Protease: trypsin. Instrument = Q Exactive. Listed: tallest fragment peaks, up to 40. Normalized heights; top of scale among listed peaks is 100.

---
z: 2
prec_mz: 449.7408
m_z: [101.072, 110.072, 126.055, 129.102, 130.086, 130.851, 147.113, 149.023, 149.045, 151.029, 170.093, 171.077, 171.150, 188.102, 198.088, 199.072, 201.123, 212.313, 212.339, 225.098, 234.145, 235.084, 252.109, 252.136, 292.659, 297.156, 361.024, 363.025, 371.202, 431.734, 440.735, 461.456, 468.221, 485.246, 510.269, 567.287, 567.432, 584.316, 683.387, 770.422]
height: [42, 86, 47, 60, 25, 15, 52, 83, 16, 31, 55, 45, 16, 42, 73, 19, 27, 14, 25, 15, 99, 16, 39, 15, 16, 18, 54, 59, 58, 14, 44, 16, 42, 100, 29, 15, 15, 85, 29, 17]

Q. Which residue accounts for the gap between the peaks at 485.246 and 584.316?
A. Between the peaks lies a gap of 99.070, matching valine (V), for which the residue mass is 99.068.

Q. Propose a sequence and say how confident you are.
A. QSVVNHSK
Chance of being right: 0.99

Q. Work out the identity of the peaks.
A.
  101.072 a1
  110.072 imm H
  129.102 y1-H2O
  130.086 y1-NH3
  147.113 y1
  188.102 a2
  198.088 b2-H2O
  199.072 b2-NH3
  225.098 int. HS
  234.145 y2
  252.109 int. NH
  292.659 y5++
  297.156 b3-H2O
  371.202 y3
  440.735 p-H2O++
  468.221 y4-NH3
  485.246 y4
  510.269 b5-H2O
  567.287 y5-NH3
  584.316 y5
  683.387 y6
  770.422 y7